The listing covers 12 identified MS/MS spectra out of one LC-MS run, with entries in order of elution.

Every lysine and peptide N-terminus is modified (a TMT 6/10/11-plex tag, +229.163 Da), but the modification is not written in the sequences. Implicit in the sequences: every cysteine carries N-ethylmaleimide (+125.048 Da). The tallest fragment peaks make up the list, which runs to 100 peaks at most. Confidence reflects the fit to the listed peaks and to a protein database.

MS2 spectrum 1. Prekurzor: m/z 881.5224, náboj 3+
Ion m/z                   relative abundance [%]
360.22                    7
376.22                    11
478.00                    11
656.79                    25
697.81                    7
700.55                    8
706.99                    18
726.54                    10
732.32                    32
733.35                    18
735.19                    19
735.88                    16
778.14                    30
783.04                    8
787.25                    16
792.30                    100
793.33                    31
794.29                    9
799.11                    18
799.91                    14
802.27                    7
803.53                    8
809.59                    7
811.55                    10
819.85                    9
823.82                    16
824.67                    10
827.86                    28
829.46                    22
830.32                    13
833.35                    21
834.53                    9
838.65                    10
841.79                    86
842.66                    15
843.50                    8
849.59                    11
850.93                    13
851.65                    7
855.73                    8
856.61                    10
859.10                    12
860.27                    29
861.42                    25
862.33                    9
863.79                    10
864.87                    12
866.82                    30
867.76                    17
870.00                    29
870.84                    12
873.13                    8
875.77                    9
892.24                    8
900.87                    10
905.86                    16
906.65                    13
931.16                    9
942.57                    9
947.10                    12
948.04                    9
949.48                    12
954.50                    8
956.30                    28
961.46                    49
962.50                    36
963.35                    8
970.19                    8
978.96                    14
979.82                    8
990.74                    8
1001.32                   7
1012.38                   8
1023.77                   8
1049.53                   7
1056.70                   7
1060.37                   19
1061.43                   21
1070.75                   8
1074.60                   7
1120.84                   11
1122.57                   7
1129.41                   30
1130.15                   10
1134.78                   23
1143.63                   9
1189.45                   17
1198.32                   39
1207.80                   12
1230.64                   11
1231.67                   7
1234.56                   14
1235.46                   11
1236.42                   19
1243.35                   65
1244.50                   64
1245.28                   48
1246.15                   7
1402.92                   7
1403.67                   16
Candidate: RPNKPLFTGLVTQCQK [99%]
Intensity explained: 30%; From protein: NAD(P)H-hydrate epimerase (Naxe, Q8K4Z3); Residues: 139-154
Annotation: y1 = 376.22, b4^2+ = 478.00, b8-H2O^2+ = 697.81, b8^2+ = 706.99, y3 = 732.32, y3 isotope = 733.35, b10^2+ = 792.30, b11^2+ = 841.79, y4 = 860.27, b12^2+ = 892.24, b4 = 954.50, b13^2+ = 956.30, y5 = 961.46, y5 isotope = 962.50, y13^2+ = 1023.77, y6 = 1060.37, y15^2+ = 1129.41, y8 = 1230.64, y8 isotope = 1231.67

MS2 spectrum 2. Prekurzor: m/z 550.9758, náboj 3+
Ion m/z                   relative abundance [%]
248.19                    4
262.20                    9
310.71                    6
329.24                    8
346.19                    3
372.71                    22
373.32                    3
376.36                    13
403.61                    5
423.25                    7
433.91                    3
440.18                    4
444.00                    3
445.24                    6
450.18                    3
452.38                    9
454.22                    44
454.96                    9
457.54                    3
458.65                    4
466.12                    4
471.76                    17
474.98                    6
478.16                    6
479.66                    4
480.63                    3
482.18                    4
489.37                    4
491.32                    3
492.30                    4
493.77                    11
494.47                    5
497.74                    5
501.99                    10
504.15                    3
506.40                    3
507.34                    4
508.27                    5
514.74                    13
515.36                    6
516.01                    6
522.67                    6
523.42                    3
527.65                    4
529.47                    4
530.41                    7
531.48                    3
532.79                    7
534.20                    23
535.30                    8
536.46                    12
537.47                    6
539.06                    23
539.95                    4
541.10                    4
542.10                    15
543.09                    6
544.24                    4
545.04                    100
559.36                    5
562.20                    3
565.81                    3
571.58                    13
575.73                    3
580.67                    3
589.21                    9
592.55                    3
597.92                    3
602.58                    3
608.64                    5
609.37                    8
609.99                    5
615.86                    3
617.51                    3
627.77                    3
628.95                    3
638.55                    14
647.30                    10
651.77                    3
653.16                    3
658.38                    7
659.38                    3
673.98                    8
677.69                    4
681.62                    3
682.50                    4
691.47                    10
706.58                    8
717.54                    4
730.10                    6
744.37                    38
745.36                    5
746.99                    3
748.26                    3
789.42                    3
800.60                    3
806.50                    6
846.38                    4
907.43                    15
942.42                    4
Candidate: VPPPADTPLPFDR [99%]
Intensity explained: 42%; From protein: Complement C1q tumor necrosis factor-related protein 5 (C1qtnf5, Q8K479); Residues: 115-127
Annotation: b3^2+ = 262.20, b1 = 329.24, y6^2+ = 372.71, b7^2+ = 454.22, y8-H2O^2+ = 471.76, b8-H2O^2+ = 493.77, y4 = 534.20, y4 isotope = 535.30, p-H2O^3+ = 545.04, y5 = 647.30, b5 = 691.47, y6 = 744.37, y6 isotope = 745.36, b6 = 806.50, b7 = 907.43

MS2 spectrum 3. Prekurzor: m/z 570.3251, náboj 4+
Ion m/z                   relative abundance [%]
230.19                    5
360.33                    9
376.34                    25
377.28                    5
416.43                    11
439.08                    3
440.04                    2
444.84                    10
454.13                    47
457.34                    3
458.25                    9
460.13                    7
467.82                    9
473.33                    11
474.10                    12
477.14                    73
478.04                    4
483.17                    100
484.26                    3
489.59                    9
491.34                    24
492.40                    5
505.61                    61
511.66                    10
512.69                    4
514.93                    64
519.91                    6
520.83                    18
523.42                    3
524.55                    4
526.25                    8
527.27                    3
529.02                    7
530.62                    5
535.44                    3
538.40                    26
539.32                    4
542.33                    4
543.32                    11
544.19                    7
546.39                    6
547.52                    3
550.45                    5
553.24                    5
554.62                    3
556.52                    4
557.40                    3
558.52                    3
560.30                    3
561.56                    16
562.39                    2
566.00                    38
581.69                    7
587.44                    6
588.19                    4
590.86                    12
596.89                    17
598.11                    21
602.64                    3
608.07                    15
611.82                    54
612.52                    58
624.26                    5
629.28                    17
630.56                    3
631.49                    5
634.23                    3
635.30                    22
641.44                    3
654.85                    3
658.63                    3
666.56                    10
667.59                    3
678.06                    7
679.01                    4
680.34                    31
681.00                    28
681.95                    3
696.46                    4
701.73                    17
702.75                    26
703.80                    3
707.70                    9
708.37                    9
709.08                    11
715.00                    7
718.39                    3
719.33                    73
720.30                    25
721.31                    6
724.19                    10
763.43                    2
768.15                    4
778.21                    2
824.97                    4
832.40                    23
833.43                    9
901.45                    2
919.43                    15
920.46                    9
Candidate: MIKPFFHSLCDK [99%]
Intensity explained: 42%; From protein: Thioredoxin (Txn, P10639); Residues: 37-48
Annotation: y3^2+ = 360.33, y1 = 376.34, y1 isotope = 377.28, b3^2+ = 416.43, b7^3+ = 454.13, b8^3+ or y9^3+ = 483.17, y2 = 491.34, y2 isotope = 492.40, b5^2+ = 538.40, p-H2O^4+ = 566.00, b6^2+ = 611.82, b11^3+ = 635.30, b7^2+ = 680.34, y3 = 719.33, y3 isotope = 720.30, b8^2+ or y9^2+ = 724.19, y4 = 832.40, y4 isotope = 833.43, y5-H2O = 901.45, y5 = 919.43, y5 isotope = 920.46

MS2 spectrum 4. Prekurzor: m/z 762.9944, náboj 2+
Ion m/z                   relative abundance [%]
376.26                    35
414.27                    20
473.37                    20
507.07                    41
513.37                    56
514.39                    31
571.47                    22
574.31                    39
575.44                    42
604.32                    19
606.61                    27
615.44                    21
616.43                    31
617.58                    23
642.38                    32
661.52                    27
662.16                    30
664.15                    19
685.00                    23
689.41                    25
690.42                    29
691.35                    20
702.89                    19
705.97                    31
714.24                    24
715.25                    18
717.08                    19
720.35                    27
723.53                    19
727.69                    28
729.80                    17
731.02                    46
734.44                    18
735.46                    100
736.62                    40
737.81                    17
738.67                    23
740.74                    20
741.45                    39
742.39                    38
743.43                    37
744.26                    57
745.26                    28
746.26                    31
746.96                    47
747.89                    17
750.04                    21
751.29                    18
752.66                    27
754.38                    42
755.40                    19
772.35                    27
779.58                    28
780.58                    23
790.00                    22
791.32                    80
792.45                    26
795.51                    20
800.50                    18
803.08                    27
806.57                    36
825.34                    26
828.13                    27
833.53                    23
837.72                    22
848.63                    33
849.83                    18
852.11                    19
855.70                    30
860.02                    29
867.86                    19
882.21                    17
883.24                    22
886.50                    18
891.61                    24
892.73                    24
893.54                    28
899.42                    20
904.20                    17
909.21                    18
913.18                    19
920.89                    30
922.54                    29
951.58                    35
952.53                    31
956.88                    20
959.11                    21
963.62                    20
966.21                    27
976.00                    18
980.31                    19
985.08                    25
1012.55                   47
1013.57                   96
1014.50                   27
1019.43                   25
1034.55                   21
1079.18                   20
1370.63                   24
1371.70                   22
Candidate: LAVPIIDTPK [90%]
Intensity explained: 12%; From protein: Serine protease 27 (Prss27, Q8BJR6); Residues: 184-193
Annotation: y1 = 376.26, b2 = 414.27, y2 = 473.37, y7^2+ = 507.07, b3 = 513.37, y3 = 574.31, y4 = 689.41, b5 = 723.53, b7 = 951.58, y7 = 1012.55

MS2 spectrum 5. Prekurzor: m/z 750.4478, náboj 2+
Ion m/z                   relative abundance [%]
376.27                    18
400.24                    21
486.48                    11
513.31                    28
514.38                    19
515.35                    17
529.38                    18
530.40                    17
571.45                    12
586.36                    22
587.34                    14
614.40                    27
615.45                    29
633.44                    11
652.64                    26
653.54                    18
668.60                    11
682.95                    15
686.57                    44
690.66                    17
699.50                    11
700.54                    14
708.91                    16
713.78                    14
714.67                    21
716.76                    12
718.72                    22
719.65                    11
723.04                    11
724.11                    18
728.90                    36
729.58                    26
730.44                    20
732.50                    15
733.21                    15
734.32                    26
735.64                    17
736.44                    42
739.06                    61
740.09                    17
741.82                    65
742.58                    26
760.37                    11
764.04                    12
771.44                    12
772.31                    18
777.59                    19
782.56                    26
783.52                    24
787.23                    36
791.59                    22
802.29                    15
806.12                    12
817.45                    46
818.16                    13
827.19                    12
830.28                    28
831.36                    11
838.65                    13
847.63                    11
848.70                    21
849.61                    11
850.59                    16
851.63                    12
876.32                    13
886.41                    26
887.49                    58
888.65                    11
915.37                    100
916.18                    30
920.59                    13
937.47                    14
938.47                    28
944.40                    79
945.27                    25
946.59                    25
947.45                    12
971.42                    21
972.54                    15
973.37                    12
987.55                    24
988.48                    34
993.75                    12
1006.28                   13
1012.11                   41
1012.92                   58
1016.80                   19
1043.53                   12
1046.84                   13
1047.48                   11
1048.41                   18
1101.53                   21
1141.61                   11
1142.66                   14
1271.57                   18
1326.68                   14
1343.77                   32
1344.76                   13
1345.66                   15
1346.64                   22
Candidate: GLLTPMEAVIAR [90%]
Intensity explained: 13%; From protein: URB2 ribosome biogenesis 2 homolog (S. cerevisiae) (Urb2, E9Q7L1); Residues: 273-284
Annotation: b2 = 400.24, b3 = 513.31, y5 = 529.38, a4 = 586.36, b4 = 614.40, p-H2O^2+ = 741.82, y8 = 886.41, b7 = 971.42, b7 isotope = 972.54, y9 = 987.55, b9 = 1141.61

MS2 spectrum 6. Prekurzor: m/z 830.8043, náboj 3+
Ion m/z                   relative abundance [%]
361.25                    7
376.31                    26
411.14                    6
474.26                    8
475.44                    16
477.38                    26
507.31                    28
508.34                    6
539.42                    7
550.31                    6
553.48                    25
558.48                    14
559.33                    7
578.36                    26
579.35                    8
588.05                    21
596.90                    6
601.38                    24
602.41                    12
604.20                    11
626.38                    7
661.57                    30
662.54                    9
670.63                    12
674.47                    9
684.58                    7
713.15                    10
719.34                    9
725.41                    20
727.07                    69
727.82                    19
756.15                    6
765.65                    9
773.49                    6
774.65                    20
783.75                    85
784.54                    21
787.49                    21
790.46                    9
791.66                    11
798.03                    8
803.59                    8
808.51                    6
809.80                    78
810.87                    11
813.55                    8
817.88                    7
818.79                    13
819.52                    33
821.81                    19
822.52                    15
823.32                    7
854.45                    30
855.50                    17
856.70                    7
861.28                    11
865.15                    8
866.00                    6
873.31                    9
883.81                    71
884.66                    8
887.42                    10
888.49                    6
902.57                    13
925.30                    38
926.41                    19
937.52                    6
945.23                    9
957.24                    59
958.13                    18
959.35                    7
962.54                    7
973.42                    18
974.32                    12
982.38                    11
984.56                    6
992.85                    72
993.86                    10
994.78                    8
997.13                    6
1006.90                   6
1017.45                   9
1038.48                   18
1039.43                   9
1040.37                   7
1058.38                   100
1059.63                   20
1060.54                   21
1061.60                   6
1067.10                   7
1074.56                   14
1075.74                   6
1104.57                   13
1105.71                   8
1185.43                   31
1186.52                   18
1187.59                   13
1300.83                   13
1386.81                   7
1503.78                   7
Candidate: LLVEHQGVSFLLAEM(+15.99)AMK [99%]
Intensity explained: 49%; From protein: Medium-chain specific acyl-CoA dehydrogenase, mitochondrial (Acadm, P45952); Residues: 312-329
Annotation: y1 = 376.31, b6^2+ = 475.44, y2 = 507.31, y2 isotope = 508.34, b8^2+ = 553.48, y3 = 578.36, y3 isotope = 579.35, b9-H2O^2+ = 588.05, b9^2+ = 596.90, b10-H2O^2+ = 661.57, b10^2+ = 670.63, y4 = 725.41, b11^2+ = 727.07, b12-H2O^2+ = 774.65, b12^2+ = 783.75, b5-H2O = 803.59, y5 = 854.45, y5 isotope = 855.50, b14^2+ = 883.81, y6 = 925.30, y6 isotope = 926.41, b15^2+ = 957.24, b16^2+ = 992.85, y7 = 1038.48, y7 isotope = 1039.43, b17^2+ = 1058.38, y17^2+ = 1074.56

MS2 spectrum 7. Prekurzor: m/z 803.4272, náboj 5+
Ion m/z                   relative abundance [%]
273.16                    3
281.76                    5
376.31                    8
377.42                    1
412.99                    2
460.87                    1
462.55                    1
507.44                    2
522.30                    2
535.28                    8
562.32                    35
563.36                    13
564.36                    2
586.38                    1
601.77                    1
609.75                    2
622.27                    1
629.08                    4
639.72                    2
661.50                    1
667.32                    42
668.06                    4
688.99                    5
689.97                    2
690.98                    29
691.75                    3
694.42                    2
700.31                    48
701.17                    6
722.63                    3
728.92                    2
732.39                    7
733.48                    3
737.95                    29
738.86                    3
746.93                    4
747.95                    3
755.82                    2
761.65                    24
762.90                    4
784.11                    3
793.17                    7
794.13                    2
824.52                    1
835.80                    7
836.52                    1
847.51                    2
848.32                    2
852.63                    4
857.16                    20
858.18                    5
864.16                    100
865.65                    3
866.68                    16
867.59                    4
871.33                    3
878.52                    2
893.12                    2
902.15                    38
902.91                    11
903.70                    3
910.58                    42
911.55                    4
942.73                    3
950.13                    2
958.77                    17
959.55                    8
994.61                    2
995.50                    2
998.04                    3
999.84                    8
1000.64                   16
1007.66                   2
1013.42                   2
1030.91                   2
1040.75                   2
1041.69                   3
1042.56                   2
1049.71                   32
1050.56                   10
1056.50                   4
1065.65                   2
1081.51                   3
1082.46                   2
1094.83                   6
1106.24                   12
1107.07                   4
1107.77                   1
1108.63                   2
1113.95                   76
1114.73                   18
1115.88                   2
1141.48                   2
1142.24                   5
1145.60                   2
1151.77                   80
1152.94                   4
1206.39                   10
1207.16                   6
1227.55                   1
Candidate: HLNDDVVKIDFEDVIAEPEGTHSFDGIWK [99%]
Intensity explained: 39%; From protein: Caveolin-1 (Cav1, P49817); Residues: 58-86
Annotation: y1 = 376.31, y1 isotope = 377.42, y2 = 562.32, y2 isotope = 563.36, b14^3+ = 700.31, y4 = 732.39, y4 isotope = 733.48, b15^3+ or b9-H2O^2+ = 737.95, b16^3+ = 761.65, y5 = 847.51, y13^2+ = 866.68, y14^2+ = 902.15, y15^2+ = 958.77, b14^2+ = 1049.71, y7 = 1081.51, y7 isotope = 1082.46, b15^2+ = 1106.24, b26^3+ = 1113.95, b17^2+ = 1206.39

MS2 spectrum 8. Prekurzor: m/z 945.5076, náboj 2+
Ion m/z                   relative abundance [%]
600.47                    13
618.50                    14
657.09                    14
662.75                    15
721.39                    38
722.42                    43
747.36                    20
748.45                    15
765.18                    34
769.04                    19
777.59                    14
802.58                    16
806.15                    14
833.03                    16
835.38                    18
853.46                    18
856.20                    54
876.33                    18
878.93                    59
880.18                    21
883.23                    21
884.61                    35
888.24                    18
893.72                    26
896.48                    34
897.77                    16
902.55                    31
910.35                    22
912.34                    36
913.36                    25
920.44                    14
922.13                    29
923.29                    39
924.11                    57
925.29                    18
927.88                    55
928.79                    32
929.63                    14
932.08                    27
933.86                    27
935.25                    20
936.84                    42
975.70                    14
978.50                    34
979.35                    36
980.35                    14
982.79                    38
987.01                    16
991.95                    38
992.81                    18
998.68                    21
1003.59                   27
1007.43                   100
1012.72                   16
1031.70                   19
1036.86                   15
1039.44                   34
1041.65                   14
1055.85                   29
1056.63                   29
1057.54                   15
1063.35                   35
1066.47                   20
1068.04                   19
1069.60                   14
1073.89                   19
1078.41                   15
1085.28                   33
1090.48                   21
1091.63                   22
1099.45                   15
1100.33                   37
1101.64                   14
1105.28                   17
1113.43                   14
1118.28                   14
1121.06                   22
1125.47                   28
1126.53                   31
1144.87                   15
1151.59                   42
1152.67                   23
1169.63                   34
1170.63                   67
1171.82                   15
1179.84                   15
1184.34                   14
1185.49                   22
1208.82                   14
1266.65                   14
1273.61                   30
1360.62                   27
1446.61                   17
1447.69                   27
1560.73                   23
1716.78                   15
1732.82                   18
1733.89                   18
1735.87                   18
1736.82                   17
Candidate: TLSSFFGSLPGFSSAR [90%]
Intensity explained: 16%; From protein: Perilipin-4 (Plin4, O88492); Residues: 18-33
Annotation: b4 = 618.50, y7 = 721.39, b5-H2O = 747.36, b6 = 912.34, b6 isotope = 913.36, p-H2O^2+ = 936.84, y10 = 978.50, b8 = 1056.63, b8 isotope = 1057.54, y11 = 1125.47, b9-H2O = 1151.59, b9-H2O isotope = 1152.67, b9 = 1169.63, b10 = 1266.65, y14 = 1446.61

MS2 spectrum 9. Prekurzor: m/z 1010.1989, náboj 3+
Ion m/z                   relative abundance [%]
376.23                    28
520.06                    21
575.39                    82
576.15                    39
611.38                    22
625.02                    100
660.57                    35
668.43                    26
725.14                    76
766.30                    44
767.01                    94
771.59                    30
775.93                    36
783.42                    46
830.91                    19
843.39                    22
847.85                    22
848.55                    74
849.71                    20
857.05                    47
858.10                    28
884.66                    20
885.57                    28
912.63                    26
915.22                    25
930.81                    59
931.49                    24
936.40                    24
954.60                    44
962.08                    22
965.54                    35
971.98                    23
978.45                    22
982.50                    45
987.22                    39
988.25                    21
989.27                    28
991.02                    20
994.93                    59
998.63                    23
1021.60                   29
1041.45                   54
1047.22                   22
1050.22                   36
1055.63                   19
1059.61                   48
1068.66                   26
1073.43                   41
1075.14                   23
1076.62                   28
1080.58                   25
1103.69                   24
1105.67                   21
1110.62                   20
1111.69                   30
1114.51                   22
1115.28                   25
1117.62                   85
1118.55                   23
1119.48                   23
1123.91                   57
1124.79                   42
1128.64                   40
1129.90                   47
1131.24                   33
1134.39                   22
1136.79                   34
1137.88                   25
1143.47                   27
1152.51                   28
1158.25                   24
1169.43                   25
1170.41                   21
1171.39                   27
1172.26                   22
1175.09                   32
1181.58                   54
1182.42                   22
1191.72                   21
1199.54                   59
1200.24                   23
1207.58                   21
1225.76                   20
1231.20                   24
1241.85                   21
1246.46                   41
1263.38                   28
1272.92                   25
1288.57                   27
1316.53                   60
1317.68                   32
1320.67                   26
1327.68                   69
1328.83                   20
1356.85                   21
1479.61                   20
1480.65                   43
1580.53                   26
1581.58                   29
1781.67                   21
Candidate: ALPLFLHQVAETYFQEEDYEK [99%]
Intensity explained: 37%; From protein: Consortin (Cnst, Q8CBC4); Residues: 180-200
Annotation: y1 = 376.23, b8^2+ = 575.39, b9^2+ = 625.02, b10^2+ = 660.57, y3 = 668.43, b11^2+ = 725.14, b5 = 771.59, b12^2+ = 775.93, y4 = 783.42, b13^2+ = 857.05, b6 = 884.66, y5 = 912.63, b14^2+ = 930.81, b15^2+ = 994.93, b7 = 1021.60, y6 = 1041.45, b16-H2O^2+ = 1050.22, y15^2+ = 1073.43, b17-H2O^2+ = 1114.51, b17^2+ = 1123.91, y16^2+ = 1129.90, y7-NH3 = 1152.51, y7 = 1169.43, y7 isotope = 1170.41, b18^2+ = 1181.58, y8 = 1316.53, y8 isotope = 1317.68, y9 = 1479.61, y10 = 1580.53, y10 isotope = 1581.58

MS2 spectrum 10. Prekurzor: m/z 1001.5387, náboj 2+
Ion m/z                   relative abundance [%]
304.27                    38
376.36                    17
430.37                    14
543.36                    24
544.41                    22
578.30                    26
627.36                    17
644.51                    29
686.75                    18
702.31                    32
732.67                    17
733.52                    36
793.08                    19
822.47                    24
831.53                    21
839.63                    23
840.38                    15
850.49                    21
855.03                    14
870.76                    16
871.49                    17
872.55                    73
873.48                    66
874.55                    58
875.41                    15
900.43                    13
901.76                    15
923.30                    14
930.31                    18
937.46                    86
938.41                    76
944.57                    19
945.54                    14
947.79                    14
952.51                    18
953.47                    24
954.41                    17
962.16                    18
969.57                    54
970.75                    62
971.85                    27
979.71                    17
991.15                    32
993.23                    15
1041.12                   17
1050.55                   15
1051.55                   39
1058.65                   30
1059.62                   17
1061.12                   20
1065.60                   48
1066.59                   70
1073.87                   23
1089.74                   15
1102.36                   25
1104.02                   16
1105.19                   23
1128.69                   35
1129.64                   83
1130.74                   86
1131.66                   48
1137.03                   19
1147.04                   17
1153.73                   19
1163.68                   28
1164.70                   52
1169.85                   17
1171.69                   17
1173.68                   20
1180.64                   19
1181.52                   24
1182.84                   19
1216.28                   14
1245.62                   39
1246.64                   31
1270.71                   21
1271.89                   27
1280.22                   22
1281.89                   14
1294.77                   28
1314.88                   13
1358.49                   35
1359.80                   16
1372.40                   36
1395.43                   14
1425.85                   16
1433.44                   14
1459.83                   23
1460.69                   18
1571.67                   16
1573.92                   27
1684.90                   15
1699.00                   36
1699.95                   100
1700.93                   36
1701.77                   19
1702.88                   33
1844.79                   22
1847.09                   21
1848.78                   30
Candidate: AYNMLDIIHAVIDER [90%]
Intensity explained: 14%; From protein: Propionyl-CoA carboxylase beta chain, mitochondrial (Pccb, Q99MN9); Residues: 315-329
Annotation: y2 = 304.27, b3 = 578.30, y6 = 702.31, b5 = 822.47, y7 = 839.63, b6 = 937.46, y8 = 952.51, b7 = 1050.55, y9 = 1065.60, b8 = 1163.68, y10 = 1180.64, y14-NH3 = 1684.90, b13 = 1699.00

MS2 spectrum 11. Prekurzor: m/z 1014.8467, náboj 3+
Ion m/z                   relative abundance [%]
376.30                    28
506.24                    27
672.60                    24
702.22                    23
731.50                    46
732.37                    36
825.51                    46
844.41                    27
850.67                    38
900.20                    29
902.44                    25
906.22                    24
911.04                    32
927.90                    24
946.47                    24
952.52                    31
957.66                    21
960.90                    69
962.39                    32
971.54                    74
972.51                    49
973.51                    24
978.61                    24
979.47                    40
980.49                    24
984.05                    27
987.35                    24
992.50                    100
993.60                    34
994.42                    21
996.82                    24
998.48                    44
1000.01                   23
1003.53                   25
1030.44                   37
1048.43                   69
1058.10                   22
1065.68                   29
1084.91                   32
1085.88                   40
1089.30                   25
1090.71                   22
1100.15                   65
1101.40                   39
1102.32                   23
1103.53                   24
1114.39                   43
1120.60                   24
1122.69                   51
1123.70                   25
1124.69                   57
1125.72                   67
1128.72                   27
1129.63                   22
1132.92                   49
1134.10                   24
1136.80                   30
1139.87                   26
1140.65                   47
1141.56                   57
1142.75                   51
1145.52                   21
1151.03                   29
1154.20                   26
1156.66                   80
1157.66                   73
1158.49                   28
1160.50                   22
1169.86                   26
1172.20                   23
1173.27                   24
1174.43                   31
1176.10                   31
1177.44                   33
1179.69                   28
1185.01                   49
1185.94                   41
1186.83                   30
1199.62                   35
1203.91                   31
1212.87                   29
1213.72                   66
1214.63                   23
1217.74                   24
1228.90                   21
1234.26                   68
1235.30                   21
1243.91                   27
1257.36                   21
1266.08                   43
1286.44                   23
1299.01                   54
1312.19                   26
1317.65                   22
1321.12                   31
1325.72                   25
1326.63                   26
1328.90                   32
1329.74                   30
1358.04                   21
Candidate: LQMEAGLCEEQLNQADALLQSDIR [90%]
Intensity explained: 12%; From protein: Plectin (Plec, Q9QXS1); Residues: 549-572
Annotation: y12^2+ = 672.60, y6 or b4 = 731.50, y7 = 844.41, b12^2+ = 850.67, b14^2+ = 971.54, y9 = 1030.44, b17^2+ = 1100.15, y20^2+ or b18^2+ = 1156.66, b21^2+ = 1321.12

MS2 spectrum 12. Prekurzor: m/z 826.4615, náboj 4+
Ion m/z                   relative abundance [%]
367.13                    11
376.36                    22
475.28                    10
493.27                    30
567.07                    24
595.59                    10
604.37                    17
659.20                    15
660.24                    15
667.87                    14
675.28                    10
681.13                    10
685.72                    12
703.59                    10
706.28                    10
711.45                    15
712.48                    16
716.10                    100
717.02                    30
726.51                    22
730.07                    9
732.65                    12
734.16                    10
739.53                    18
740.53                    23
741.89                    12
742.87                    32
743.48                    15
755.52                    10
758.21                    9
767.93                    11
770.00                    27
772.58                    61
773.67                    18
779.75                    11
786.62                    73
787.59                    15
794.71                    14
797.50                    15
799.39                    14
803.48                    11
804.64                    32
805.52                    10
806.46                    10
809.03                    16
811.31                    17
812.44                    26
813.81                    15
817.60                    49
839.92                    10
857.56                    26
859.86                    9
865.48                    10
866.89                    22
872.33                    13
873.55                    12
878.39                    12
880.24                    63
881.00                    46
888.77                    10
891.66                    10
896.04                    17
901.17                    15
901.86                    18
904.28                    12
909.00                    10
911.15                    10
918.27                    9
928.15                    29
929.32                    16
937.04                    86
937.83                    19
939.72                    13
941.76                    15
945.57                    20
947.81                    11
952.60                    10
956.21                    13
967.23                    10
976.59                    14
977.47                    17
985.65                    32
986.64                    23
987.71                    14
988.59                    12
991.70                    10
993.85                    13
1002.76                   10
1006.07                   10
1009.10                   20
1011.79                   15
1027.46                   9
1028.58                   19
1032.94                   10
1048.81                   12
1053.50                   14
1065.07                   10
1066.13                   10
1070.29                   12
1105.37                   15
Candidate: VYVPALIFGQLLTSSNYDDDEKK [99%]
Intensity explained: 28%; From protein: DNA topoisomerase 2-beta (Top2b, Q64511); Residues: 144-166
Annotation: y1 = 376.36, b11^2+ = 716.10, y8^2+ = 742.87, b12^2+ = 772.58, y9^2+ = 786.62, y11^2+ = 880.24, y12^2+ = 937.04, b16^2+ = 967.23, y4 = 977.47, b7 = 985.65, b7 isotope = 986.64, b17^2+ or y14-H2O^2+ = 1048.81

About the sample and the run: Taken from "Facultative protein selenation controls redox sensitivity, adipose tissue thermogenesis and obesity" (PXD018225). The sample comes from Mus musculus. Digestion of the proteins employed trypsin. Fragmentation: CID; instrument: LTQ Orbitrap Velos. Fragment tolerance: 0.5 m/z.